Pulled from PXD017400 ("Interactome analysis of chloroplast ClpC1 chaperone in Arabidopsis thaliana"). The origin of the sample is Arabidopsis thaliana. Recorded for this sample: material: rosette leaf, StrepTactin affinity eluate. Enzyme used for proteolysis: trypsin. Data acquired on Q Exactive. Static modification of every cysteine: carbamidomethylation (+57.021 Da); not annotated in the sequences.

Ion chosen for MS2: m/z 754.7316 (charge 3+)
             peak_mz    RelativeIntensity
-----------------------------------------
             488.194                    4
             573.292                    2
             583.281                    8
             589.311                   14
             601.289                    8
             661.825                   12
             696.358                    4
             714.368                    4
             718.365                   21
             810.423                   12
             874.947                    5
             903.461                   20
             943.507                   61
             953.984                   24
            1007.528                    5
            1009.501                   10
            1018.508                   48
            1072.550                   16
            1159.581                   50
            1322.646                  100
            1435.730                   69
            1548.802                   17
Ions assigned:
y5 589.311
y8 943.507
y9 1072.550
y10 1159.581
y11 1322.646
y11++ 661.825
y12 1435.730
y12++ 718.365
y13 1548.802
y14++ 810.423
y15++ 874.947
y16++ 903.461
y17++ 953.984
y18++ 1018.508
b7 714.368
y18-H2O++ 1009.501
b7-H2O 696.358
Rank 1: LIETGEAIIYSEPEKPVMSR
Confidence: very strong, 99%
Share of listed intensity explained: 94%; Bond coverage: 12 of 19; Neutral mass: 2261.173 Da